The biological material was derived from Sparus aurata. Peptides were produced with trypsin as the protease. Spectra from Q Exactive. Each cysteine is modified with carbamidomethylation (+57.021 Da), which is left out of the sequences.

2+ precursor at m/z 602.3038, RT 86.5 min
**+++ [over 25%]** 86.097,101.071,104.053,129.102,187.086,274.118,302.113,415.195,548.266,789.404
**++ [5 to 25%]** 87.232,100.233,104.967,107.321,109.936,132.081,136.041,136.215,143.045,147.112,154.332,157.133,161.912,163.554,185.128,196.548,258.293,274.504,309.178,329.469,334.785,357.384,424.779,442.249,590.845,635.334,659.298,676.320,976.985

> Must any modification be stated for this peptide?
No modifications to list.

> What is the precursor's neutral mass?
It comes to 1202.593 Da, via (m/z − 1.00728) × 2.

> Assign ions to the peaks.
86.097	imm L/I
274.118	a2
302.113	b2
101.071	imm Q
548.266	y5
789.404	y7
129.102	y1-H2O
415.195	b3
659.298	y6-NH3
147.112	y1
676.320	y6

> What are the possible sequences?
DWLLQTANDK (99%)

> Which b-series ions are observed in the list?
b2 and b3.

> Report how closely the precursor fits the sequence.
The mass error is -0.1 ppm, as the calculated m/z is 602.3039.

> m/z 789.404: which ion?
The peak at m/z 789.404 belongs to y7, i.e. the last 7 residues (LQTANDK), charge 1+.

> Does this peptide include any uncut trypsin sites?
Missed sites: 0.